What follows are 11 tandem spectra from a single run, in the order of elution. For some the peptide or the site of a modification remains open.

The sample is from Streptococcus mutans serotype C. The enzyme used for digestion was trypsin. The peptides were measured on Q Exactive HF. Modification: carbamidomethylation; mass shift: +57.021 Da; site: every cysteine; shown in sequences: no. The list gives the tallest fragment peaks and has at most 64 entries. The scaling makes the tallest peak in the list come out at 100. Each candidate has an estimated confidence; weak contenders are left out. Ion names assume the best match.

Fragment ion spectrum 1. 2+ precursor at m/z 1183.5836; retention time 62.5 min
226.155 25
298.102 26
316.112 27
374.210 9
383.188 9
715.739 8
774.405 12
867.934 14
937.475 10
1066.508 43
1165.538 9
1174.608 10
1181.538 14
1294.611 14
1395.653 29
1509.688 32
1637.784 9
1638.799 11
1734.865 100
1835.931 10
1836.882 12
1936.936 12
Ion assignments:
y3 +QAR 374.21
y7 774.41
y8 +Y 937.48
y9 +E 1066.51
y10 +D 1181.54
y11 +I 1294.61
y12 +T 1395.65
y13 +N 1509.69
y14 +K 1637.78
y15 +P 1734.87
y15^2 867.93
y16 +T 1835.93
y17 +T 1936.94
b3 +EAD 316.11
b3-18 298.10
internal-PK 226.16
y14 isotope 1638.80
Assignment: EADITTPKNTIDEYGLTEQAR via the M+1 peak, high, 99%
Organism: Streptococcus mutans

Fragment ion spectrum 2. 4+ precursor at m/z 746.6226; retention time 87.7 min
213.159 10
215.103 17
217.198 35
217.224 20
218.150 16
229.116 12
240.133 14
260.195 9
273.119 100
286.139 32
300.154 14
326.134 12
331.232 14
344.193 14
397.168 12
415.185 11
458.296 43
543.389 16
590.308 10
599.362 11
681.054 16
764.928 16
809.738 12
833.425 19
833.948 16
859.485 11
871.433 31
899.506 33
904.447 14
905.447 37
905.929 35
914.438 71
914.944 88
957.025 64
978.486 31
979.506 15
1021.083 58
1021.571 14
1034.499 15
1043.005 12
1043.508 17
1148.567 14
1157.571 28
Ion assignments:
y2 +AK 218.15
y3 +L 331.23
y5 +LV 543.39
y8 +NSD 859.49
y17^2 914.44
y18^2 +K 978.49
y19^2 +E 1043.01
y24^3 871.43
y25^3 +V 904.45
b3 +SGQ 273.12
b17^2 905.93
y17-18^2 905.45
y19-17^2 1034.50
y21-17^2 1148.57
internal-VDA 286.14
internal-DAI 300.15
y17^2 isotope 914.94
y19^2 isotope 1043.51
Assignment: SGQVDAIDLEKPVAEGYVSQNSDLVLAK + a potassium ion in place of a proton (+37.956 Da) (site open), low, 40%; other, low, 60%

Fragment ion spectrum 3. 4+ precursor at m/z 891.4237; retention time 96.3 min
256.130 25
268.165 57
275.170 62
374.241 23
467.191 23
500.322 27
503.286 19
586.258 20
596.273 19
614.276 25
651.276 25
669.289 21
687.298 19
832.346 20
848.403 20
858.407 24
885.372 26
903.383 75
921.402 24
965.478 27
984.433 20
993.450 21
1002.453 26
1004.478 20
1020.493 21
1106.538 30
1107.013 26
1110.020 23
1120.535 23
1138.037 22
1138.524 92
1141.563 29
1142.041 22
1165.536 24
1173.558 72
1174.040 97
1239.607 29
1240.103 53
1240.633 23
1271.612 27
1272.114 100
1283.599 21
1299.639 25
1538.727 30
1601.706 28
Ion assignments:
y3 +AGK 275.17
y4 +V 374.24
y5 +E 503.29
y10 1120.54
y11 +Y 1283.60
y15^2 858.41
y17^2 +TL 965.48
y20^2 +SSD 1110.02
y21^2 +G 1138.52
y22^2 +A 1174.04
y24^2 +PV 1272.11
y24^3 848.40
b6 687.30
b8 +YA 921.40
y14-64 1538.73
y22-64^2 1142.04
y22-17^2 1165.54
y24-64^2 1240.10
b3-18 256.13
b6-18 669.29
b7-18 832.35
b8-18 903.38
b9-18 1002.45
internal-AVP 268.17
Assignment: TATYSYYAVPVAGSSDTLLM(+15.99)TAYMTNRN(+0.98)EVAGK, low, 55%; TATYSYYAVPVAGSSDTLLM(+15.99)TAYMTN(+0.98)RNEVAGK, very low, 30%; other, very low, 15%
Organism: Streptococcus mutans

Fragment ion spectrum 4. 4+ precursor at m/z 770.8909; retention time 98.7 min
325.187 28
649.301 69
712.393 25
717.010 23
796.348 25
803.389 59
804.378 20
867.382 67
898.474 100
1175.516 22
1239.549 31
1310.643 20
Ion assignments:
y6 649.30
y7 +M(+15.99) 796.35
y8 +A 867.38
y12 1239.55
b8 712.39
b9 +W 898.47
internal-PVQ 325.19
Assignment: VGVKEAGAWPVQFGTITVSDGIAM(+15.99)GTQGMR via the M+1 peak, low, 60%; other, low, 40%

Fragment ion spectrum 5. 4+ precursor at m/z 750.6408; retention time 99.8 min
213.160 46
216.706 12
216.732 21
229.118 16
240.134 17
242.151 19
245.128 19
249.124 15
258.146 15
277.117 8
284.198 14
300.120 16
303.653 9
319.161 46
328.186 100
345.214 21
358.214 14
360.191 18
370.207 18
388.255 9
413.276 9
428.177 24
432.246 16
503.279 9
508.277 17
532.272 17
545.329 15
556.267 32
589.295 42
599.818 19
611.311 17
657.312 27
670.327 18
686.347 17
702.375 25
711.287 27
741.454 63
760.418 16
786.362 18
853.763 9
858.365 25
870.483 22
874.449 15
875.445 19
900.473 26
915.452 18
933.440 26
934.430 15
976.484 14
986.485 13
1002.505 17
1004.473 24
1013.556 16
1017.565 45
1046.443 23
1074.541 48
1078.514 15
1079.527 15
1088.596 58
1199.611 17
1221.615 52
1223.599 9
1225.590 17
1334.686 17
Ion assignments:
y3 +LQK 388.26
y4 +D 503.28
y6 +Q(+0.98)K 760.42
y7 +D 875.45
y9 +AQ 1074.54
y10 +F 1221.62
y10^2 611.31
y11 +I 1334.69
y16^2 1002.51
y21^3 853.76
b2 +VI 213.16
b3 +D 328.19
y2-17 258.15
y8-17 986.49
internal-PSD 300.12
internal-PYV 360.19
internal-PSDQ 428.18
internal-PSDQK 556.27
Assignment: VIDLPSDQKPYVYFIFAQDQ(+0.98)KDLQK, fairly high, 90%

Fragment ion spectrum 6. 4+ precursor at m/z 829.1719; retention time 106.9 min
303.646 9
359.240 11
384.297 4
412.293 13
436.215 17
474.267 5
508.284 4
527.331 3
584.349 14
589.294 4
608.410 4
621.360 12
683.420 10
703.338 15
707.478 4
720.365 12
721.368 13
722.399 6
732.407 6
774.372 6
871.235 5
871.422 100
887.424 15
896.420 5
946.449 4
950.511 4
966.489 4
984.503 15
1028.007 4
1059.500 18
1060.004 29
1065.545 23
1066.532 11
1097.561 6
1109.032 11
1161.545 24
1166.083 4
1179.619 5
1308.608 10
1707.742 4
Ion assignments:
y3 +AIR 359.24
y4 +D 474.27
y5 +D 589.29
y6 +N 703.34
y7 +A 774.37
y8 +P 871.42
y8^2 436.22
y9 +I 984.50
y16^2 887.42
b4 412.29
b6 +PV 608.41
b7 +V 707.48
b20^2 1059.50
b21^2 +V 1109.03
y9-18 966.49
y11-17 1179.62
a4 384.30
b20^2 isotope 1060.00
Assignment: KLGIPVVAM(+15.99)VDTNADPDDIDVIIPANDDAIR and a sodium ion in place of a proton (+21.982 Da), position not fixed by the fragments, low, 40%; other, low, 60%

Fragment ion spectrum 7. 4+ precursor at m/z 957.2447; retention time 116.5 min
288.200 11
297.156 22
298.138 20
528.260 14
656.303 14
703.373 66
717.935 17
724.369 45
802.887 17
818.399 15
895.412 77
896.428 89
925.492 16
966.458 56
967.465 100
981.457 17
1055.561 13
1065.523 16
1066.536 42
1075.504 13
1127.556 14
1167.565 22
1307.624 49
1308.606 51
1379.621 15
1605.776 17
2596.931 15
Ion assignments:
y6 703.37
y7 +D 818.40
y8 +Y 981.46
y11 +PTQ(+0.98) 1308.61
y12 +A 1379.62
y14^2 +PQ 802.89
b17-18^2 925.49
internal-PQA 297.16
Assignment: SYYGKDLKDLSIAQLATLAGIPQAPTQ(+0.98)YDPYAQPK, very low, 30%; SYYGKDLKDLSIAQ(+0.98)LATLAGIPQAPTQYDPYAQPK, very low, 10%; SYYGKDLKDLSIAQLATLAGIPQ(+0.98)APTQYDPYAQPK, very low, 10%; SYYGKDLKDLSIAQLATLAGIPQAPTQYDPYAQPK via the M+1 peak, very low, 5%; other, low, 45%

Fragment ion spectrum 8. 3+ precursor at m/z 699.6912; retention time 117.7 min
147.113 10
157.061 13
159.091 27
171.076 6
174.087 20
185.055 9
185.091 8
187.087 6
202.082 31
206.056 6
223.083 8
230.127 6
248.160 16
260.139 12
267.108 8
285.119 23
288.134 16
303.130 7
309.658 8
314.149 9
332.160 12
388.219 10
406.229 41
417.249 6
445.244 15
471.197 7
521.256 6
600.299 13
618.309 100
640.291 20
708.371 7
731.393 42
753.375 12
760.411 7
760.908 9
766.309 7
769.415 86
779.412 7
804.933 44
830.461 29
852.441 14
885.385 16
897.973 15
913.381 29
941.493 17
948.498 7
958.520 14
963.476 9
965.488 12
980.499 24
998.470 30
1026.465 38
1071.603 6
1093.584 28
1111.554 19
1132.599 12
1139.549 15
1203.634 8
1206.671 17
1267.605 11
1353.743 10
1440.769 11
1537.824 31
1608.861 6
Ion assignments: -
Assignment: none found

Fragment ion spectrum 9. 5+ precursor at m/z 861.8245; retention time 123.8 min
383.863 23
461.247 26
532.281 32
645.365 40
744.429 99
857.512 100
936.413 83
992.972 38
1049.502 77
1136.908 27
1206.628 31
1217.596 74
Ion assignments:
y4 461.25
y5 +A 532.28
y6 +I 645.37
y7 +V 744.43
y8 +I 857.51
b18^2 936.41
b19^2 +L 992.97
b20^2 +L 1049.50
Assignment: RGAGMGGGNDEREQTLNQLLIEMDGFEGNENIIVIAATNR via the M+2 peak, low, 55%; other, low, 45%

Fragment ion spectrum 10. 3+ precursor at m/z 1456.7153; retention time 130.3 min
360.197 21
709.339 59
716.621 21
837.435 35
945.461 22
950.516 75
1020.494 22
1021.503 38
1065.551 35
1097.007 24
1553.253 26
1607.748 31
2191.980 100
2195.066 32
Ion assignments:
y3 +NAR 360.20
y5 +WY 709.34
y6 +K 837.44
y7 +I 950.52
y8 +D 1065.55
y13 1607.75
b9-18 945.46
Assignment: SATNFEITVSNVPNTISGIMVPVWSDQNGQDDIKWYNAR via the M+1 peak, very low, 20%; SATNFELTVSNVPNTISGIMVPVWSDQNGQDDIKWYNAR via the M+1 peak, very low, 20%; SATNFEITVSNVPN(+0.98)TISGIMVPVWSDQNGQDDIKWYNAR, very low, 10%; SATNFEITVSNVPNTISGIMVPVWSDQN(+0.98)GQDDIKWYNAR, very low, 5%; other, low, 45%

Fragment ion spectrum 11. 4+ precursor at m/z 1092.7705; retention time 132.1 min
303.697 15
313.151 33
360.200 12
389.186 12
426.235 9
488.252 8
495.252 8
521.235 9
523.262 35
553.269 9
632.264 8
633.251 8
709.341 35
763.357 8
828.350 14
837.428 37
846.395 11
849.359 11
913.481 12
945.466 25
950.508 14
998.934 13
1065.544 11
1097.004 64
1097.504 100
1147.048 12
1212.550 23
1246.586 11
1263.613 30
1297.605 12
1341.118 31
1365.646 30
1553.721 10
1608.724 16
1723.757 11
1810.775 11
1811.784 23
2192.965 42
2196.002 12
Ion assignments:
y3 +NAR 360.20
y4 +Y 523.26
y5 +W 709.34
y6 +K 837.43
y7 +I 950.51
y8 +D 1065.54
y11 +GQD 1365.65
y13 +QN(+0.98) 1608.72
y14 +D 1723.76
y15 +S 1810.78
y16^2 +W 998.93
y18 +PV 2192.97
y18^2 1097.00
b5 521.24
b7 +EI 763.36
b12 1263.61
b6-18 632.26
b6-17 633.25
b8-18 846.40
b9-18 945.47
b12-17 1246.59
internal-PNT 313.15
internal-PNTI 426.24
y18^2 isotope 1097.50
y15 isotope 1811.78
Assignment: SATNFEITVSNVPNTISGIMVPVWSDQN(+0.98)GQDDIKWYNAR, medium, 75%; SATNFEITVSNVPNTISGIMVPVWSDQ(+0.98)NGQDDIKWYNAR, very low, 5%; SATNFELTVSNVPNTISGIMVPVWSDQ(+0.98)NGQDDIKWYNAR, very low, 5%